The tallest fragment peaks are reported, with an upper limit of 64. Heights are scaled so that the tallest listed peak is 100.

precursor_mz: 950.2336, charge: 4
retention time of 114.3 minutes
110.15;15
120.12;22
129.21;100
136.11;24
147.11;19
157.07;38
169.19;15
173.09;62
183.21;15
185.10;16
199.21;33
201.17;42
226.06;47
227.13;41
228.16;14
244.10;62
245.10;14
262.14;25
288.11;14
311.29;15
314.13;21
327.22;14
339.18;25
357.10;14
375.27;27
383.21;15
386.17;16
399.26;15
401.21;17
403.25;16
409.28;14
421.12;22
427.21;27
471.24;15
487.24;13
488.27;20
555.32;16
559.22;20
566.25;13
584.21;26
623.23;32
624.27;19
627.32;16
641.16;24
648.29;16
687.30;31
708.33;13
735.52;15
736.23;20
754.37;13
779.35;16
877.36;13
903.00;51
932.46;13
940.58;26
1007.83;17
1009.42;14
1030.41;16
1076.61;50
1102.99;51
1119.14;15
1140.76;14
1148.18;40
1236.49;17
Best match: GVSLSDW(+31.99)SDLPDTLKPALEAIALHGTEENFALLDK - medium, 75% / something else - very low, 25%
Precursor neutral mass: 3796.905 Da
Ion assignments:
110.15;15 immonium H
120.12;22 immonium F
129.21;100 a2 or y1-H2O
136.11;24 ?
147.11;19 y1
157.07;38 b2
169.19;15 ?
173.09;62 ?
183.21;15 ?
185.10;16 ?
199.21;33 ?
201.17;42 ?
226.06;47 b3-H2O
227.13;41 ?
228.16;14 ?
244.10;62 b3
245.10;14 ?
262.14;25 y2
288.11;14 ?
311.29;15 ?
314.13;21 ?
327.22;14 ?
339.18;25 b4-H2O
357.10;14 b4 or y3-H2O
375.27;27 y3
383.21;15 ?
386.17;16 ?
399.26;15 ?
401.21;17 ?
403.25;16 ?
409.28;14 ?
421.12;22 ?
427.21;27 ?
471.24;15 y4-NH3
487.24;13 ?
488.27;20 y4
555.32;16 ?
559.22;20 b6 or y5
566.25;13 ?
584.21;26 ?
623.23;32 ?
624.27;19 ?
627.32;16 ?
641.16;24 ?
648.29;16 ?
687.30;31 y12^2+
708.33;13 ?
735.52;15 ?
736.23;20 ?
754.37;13 ?
779.35;16 y14^2+
877.36;13 ?
903.00;51 y25^3+
932.46;13 y8-NH3
940.58;26 ?
1007.83;17 ?
1009.42;14 ?
1030.41;16 ?
1076.61;50 y20^2+
1102.99;51 ?
1119.14;15 y30^3+
1140.76;14 y21^2+
1148.18;40 ?
1236.49;17 y11

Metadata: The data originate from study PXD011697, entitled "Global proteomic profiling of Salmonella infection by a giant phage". The sample is from Salmonella phage SPN3US. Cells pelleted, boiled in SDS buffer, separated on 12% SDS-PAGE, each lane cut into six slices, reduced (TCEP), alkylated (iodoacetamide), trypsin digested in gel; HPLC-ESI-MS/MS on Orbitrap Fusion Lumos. Recorded for this sample: material: cells; medium: M9CA medium with glucose. Digest: trypsin. These spectra were measured on Orbitrap Fusion Lumos. Low-resolution MS/MS; allow 0.5 m/z on fragment masses.